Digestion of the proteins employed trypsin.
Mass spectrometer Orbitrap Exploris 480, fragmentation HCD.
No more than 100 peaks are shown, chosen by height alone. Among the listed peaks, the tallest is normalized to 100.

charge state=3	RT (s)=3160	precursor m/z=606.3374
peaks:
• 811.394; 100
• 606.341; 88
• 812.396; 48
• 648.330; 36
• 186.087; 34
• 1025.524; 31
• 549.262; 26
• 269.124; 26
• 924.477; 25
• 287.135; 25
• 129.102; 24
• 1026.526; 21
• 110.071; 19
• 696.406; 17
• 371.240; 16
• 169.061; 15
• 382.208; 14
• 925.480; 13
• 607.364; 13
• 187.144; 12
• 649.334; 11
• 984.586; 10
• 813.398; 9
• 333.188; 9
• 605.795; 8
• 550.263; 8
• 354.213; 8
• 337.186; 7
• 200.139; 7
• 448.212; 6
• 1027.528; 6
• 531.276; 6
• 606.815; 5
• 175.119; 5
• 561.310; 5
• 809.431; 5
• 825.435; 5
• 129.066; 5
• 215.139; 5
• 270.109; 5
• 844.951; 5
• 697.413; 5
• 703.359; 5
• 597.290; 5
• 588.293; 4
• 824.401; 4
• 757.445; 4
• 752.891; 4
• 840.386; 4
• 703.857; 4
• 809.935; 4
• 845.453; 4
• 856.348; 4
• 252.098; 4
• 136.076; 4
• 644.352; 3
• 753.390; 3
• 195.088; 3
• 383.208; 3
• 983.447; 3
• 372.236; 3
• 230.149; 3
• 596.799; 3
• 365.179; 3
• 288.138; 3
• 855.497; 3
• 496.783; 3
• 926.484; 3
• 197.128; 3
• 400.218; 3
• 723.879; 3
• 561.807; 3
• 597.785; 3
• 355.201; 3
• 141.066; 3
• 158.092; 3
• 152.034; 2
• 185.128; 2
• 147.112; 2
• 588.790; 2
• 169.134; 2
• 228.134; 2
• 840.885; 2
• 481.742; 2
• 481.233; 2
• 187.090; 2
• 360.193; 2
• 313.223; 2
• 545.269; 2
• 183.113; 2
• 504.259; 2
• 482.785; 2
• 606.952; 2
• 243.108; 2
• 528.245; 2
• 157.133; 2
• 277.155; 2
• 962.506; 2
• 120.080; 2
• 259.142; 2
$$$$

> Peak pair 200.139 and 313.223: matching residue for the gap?
The peaks are 113.084 apart, matching leucine or isoleucine (L/I) with residue mass 113.084.

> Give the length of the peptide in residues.
Number of residues: 17.

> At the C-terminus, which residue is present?
Arginine (R).

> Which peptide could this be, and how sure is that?
KAIVTSGPTHEPIDPVR (0.99)

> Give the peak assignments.
ion	m/z
immonium H	110.071
y1-NH3	158.092
y1	175.119
b2-NH3	183.113
b2	200.139
b3	313.223
y3-NH3	354.213
y3	371.240
b10++	496.783
b11++	561.310
b11++ isotope	561.807
y6	696.406
y6 isotope	697.413
y13++	703.359
y13++ isotope	703.857
b14++	723.879
y14++	752.891
y14++ isotope	753.390
y15++	809.431
y15++ isotope	809.935
y7	825.435
y16++	844.951
y16++ isotope	845.453
b9	855.497
y8	962.506
Likely interfering peptide: GQTIYVTDASR (2+), giving b2 186.087, b3 287.135, y3 333.188, b4 400.218, y4 448.212, y5 549.262, y6 648.330, y7 811.394, y8 924.477, y9 1025.524